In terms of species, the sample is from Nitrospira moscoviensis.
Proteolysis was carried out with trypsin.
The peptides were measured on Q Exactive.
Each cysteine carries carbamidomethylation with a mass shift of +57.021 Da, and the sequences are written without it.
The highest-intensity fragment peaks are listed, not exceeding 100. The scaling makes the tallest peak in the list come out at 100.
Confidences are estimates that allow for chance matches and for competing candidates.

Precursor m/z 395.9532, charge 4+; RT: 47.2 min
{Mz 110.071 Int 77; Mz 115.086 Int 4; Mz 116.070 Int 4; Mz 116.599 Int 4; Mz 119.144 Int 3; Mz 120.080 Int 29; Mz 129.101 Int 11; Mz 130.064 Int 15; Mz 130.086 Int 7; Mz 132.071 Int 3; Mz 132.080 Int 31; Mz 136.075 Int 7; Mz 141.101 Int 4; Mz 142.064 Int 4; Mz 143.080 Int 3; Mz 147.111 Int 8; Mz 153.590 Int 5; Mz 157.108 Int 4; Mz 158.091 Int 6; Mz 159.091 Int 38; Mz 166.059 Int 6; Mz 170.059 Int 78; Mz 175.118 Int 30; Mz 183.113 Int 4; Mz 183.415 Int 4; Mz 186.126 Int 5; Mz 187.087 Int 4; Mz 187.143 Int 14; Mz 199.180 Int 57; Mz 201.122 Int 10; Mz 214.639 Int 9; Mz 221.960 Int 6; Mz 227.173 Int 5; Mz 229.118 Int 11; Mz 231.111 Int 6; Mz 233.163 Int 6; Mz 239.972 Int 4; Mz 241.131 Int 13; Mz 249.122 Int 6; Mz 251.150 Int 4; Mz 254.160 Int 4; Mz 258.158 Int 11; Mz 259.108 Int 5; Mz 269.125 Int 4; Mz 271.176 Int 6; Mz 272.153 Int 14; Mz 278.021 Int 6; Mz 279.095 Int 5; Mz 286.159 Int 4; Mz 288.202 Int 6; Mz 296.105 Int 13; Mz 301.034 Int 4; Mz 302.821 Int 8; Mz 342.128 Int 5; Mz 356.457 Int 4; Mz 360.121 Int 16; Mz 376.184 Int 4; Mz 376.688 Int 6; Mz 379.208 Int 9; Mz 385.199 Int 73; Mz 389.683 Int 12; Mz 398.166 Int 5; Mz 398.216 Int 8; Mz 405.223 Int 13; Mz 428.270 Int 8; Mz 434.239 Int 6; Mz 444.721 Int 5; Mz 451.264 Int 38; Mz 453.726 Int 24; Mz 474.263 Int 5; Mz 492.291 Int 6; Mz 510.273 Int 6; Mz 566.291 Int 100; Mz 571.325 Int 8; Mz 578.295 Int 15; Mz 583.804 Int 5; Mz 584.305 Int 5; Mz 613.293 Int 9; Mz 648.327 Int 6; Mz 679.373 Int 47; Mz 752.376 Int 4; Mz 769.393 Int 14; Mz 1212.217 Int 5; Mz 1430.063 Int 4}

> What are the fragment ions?
| m/z | ion |
|---|---|
| 175.118 | y1 |
| 428.270 | y3 |
| 214.639 | y3(2+) |
| 272.153 | y4(2+) |
| 769.393 | y6 |
| 385.199 | y6(2+) |
| 453.726 | y7(2+) |
| 302.821 | y7(3+) |
| 510.273 | y8(2+) |
| 583.804 | y9(2+) |
| 648.327 | y10(2+) |
| 157.108 | y1-H2O |
| 158.091 | y1-NH3 |
| 254.160 | y2-H2O |
| 376.688 | y6-NH3(2+) |
| 444.721 | y7-H2O(2+) |
| 258.158 | a2 |
| 342.128 | internal-PED |
| 376.184 | internal-VEF |
| 398.216 | internal-FIH |
| 110.071 | imm(H) |
| 120.080 | imm(F) |
| 159.091 | imm(W) |
| 584.305 | y9(2+) M+1 |

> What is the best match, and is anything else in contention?
WVEFIHPEDRPR
Conf.: 99%

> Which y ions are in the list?
y1, y3, y4, y6, y7, y8, y9 and y10.